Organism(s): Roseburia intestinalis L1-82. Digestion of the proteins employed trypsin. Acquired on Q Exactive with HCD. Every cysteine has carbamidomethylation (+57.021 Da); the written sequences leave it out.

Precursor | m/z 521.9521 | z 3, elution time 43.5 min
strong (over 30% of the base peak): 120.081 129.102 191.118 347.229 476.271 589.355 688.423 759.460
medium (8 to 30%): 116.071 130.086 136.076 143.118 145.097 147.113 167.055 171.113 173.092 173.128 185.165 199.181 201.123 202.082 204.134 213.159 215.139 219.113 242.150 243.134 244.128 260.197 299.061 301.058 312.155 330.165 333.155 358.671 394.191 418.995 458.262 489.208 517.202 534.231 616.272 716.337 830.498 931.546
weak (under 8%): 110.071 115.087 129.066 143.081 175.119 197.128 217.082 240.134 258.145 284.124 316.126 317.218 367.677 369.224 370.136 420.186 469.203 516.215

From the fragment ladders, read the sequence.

The precursor sits at m/z 521.9521 with charge 3+, so the neutral mass is 1562.834 Da.

y series (read from the C-terminus; start 19.018, water plus a proton):
y1 147.113: +128.095 = K
y2 260.197: +113.084 = L/I
y3 347.229: +87.032 = S
y4 476.271: +129.042 = E
y5 589.355: +113.084 = L/I
y6 688.423: +99.068 = V
y7 759.460: +71.037 = A
y8 830.498: +71.038 = A
y9 931.546: +101.048 = T
Remaining mass between the last y ion and MH+: 632.30 = a gap, not read here

Take a proton (1.007) as the start and read the b series from the N-terminus:
b2 219.113: +218.106 = a gap that could be A + F
b3 333.155: +114.042 = N
b4 420.186: +87.031 = S
b ion 534.231: +114.045 = a mass that would fit N, or G + G

Across the two ladders, b 534.231 to the complement of y 931.546: 99.07 = V

From these steps alone: (218.106 Da)NS(114.045 Da)VTAAVLESLK. Leu and Ile weigh the same, so both are written L.

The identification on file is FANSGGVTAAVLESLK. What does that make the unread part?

Gap 218.106 -> FA (218.106)
Gap 114.045 -> GG (114.043)
Total: 1562.830 Da calculated, 1562.834 Da from the precursor.

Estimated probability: 99%
Annotation:
- 115.087: int(AA-CO)
- 120.081: F immonium
- 129.102: y1-H2O
- 130.086: y1-NH3
- 143.081: int(AA)
- 143.118: int(AV-CO)
- 145.097: int(TA-CO)
- 147.113: y1
- 171.113: int(AV)
- 173.092: int(TA)
- 173.128: int(VT-CO)
- 185.165: int(VL-CO)
- 191.118: a2
- 201.123: int(VT)
- 202.082: int(NS)
- 213.159: int(VL)
- 215.139: int(LE-CO)
- 217.082: int(ES)
- 219.113: b2
- 240.134: int(GVT-H2O)
- 242.150: int(AAV)
- 243.134: int(LE)
- 244.128: int(TAA)
- 258.145: int(GVT)
- 260.197: y2
- 312.155: int(LES-H2O)
- 316.126: b3-NH3
- 330.165: int(LES)
- 333.155: b3
- 347.229: y3
- 420.186: b4
- 458.262: y4-H2O
- 476.271: y4
- 516.215: b6-H2O
- 517.202: b6-NH3
- 534.231: b6
- 589.355: y5
- 616.272: b7-NH3
- 688.423: y6
- 716.337: b8-H2O
- 759.460: y7
- 830.498: y8
- 931.546: y9